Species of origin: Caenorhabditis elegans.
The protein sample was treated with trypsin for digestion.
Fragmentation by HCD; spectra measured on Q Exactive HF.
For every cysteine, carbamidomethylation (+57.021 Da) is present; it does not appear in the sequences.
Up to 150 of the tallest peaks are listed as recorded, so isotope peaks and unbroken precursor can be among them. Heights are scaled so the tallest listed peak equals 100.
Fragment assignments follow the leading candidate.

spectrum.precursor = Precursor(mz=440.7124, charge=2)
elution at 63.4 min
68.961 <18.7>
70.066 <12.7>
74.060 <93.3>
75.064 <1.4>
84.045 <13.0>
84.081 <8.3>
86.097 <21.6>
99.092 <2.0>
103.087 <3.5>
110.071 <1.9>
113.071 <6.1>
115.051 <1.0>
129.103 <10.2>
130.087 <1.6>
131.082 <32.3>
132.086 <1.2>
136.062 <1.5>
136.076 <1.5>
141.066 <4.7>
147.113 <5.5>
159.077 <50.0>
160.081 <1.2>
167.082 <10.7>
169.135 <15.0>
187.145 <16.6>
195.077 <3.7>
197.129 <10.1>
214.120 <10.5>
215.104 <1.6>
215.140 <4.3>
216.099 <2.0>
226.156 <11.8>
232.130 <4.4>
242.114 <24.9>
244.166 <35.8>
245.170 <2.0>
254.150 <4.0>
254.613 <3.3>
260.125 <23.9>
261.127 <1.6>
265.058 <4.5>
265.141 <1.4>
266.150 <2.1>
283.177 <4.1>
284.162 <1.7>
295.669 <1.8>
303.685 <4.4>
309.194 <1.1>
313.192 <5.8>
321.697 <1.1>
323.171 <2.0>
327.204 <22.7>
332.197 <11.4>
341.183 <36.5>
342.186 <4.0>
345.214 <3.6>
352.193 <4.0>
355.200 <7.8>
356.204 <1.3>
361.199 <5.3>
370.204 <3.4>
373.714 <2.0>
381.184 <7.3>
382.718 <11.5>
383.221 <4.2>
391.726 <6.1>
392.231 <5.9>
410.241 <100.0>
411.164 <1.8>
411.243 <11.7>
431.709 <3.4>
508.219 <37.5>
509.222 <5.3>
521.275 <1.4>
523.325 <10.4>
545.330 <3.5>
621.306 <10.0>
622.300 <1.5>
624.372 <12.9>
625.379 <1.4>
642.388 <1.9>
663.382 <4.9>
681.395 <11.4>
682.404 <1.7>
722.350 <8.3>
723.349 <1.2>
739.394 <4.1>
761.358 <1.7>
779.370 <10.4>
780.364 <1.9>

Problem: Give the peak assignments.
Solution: y1 +K 147.113, y2 +P 244.166, y3 +S(+79.97) 411.164, y4 +P 508.219, y4^2 254.613, y5 +L 621.306, y6 +T 722.350, y7 +G 779.370, b2 +TG 159.077, b3 +T 260.125, y1-H2O 129.103, y1-NH3 130.087, y2-H2O 226.156, y3-H3PO4 313.192, y4-H3PO4 410.241, y5-H3PO4 523.325, y6-H3PO4 624.372, y7-H3PO4 681.395, y7-H2O 761.358, y7-H2O^2 381.184, b2-H2O 141.066, b3-H2O 242.114, b4-H2O 355.200, a1 74.060, a2 131.082, a3 232.130, precursor-H3PO4^2 391.726, precursor-H2O^2 431.709, TL-CO internal 187.145, TL-H2O internal 197.129, TL internal 215.140, PS(+79.97) internal 265.058, imm. P 70.066, imm. K-NH3 84.081, imm. L/I 86.097, a1+i 75.064, a2+i 132.086, b2+i 160.081, y2+i 245.170, b3+i 261.127, b4-H2O+i 356.204, precursor-H3PO4^2+i 392.231, y4-H3PO4+i 411.243, y4+i 509.222, y6-H3PO4+i 625.379, y7-H3PO4+i 682.404, y6+i 723.349

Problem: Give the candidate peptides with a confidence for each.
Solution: TGTLPS(+79.97)PK 0.99